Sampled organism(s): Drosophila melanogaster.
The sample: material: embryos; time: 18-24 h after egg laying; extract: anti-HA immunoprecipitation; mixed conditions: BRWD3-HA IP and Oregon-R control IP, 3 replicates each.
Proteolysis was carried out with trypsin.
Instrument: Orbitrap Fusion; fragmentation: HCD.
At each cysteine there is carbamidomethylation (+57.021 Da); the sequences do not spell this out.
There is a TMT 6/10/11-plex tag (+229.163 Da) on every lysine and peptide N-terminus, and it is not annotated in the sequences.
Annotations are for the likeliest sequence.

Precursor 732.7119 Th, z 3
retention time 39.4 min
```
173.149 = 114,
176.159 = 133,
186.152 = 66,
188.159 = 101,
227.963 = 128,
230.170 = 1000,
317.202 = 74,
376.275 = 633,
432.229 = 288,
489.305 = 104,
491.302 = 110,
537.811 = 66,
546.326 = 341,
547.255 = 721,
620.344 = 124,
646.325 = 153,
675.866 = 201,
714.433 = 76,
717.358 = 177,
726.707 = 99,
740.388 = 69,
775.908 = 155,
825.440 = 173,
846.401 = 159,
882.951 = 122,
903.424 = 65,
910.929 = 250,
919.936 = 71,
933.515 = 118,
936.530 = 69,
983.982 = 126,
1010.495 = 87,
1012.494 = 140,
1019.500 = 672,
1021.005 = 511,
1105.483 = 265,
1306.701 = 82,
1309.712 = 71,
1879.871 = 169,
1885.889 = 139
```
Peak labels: 376.28 is y(1)+ +K, 491.30 is y(2)+ +D, 620.34 is y(3)+ +E, 489.31 is y(4)++ +K, 546.33 is y(5)++ +N, 675.87 is y(8)++ +GSD, 740.39 is y(9)++ +E, 775.91 is y(10)++ +A, 825.44 is y(11)++ +V, 882.95 is y(12)++ +D, 317.20 is b(1)+ +S, 432.23 is b(2)+ +D, 547.26 is b(3)+ +D, 646.33 is b(4)+ +V, 717.36 is b(5)+ +A, 846.40 is b(6)+ +E, 903.42 is b(7)+ +G, 1105.48 is b(9)+ +SD, 910.93 is b(13)++, 537.81 is y(5)-NH3++, 726.71 is p-H2O+++, 230.17 is whole tag
Peptide matches: {"SDDVAEGSDNKEDK": "99%"}
Chemical formula: C82[13C]12H153N20[15N]3O36 | Mass error: -1.1 ppm | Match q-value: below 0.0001 | Species: Drosophila melanogaster | Precursor neutral mass: 2195.114 Da | Stretches of unproven order: S8-D9